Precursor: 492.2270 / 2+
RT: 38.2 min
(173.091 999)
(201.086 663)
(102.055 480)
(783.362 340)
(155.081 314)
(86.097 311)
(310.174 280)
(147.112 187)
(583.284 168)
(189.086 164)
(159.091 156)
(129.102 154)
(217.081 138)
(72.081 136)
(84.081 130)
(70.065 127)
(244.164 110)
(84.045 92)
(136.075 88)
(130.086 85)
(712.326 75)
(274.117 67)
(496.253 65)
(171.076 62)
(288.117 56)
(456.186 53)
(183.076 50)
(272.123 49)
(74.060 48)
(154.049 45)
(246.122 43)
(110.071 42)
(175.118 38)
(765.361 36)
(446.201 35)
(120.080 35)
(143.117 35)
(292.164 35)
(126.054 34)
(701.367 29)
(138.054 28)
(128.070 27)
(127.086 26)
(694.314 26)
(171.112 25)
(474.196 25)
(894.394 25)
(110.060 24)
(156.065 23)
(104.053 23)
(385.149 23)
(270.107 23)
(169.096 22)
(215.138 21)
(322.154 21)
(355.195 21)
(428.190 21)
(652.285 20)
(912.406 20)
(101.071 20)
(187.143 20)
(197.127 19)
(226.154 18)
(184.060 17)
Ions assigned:
147.112 y1 +K
310.174 y2 +Y
496.253 y3 +W
583.284 y4 +S
712.326 y5 +E
783.362 y6 +A
912.406 y7 +E
201.086 b2 +AE
272.123 b3 +A
129.102 y1-H2O
130.086 y1-NH3
292.164 y2-H2O
694.314 y5-H2O
894.394 y7-H2O
183.076 b2-H2O
173.091 a2
189.086 internal-ES-CO
217.081 internal-ES
246.122 internal-SW-CO
270.107 internal-AES-H2O
274.117 internal-SW
288.117 internal-AES
474.196 internal-AESW
84.045 imm E-H2O
84.081 imm K-NH3
102.055 imm E
136.075 imm Y
159.091 imm W
Leading candidate: AEAESWYK [near certain]
Modified residues: none | Elemental formula: C45H62N10O15 | Calculated mass: 982.4396 Da | Precursor mass error: -0.2 ppm | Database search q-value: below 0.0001 | Order not shown by the fragments: none

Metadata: Sample source (organism): Sparus aurata. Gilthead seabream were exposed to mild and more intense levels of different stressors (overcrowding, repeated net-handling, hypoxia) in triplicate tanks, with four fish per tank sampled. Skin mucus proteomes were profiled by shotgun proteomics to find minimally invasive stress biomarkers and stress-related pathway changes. Recorded for this sample: material: skin mucus; treatment: hypoxia. The digesting enzyme was trypsin. Data were collected on Q Exactive.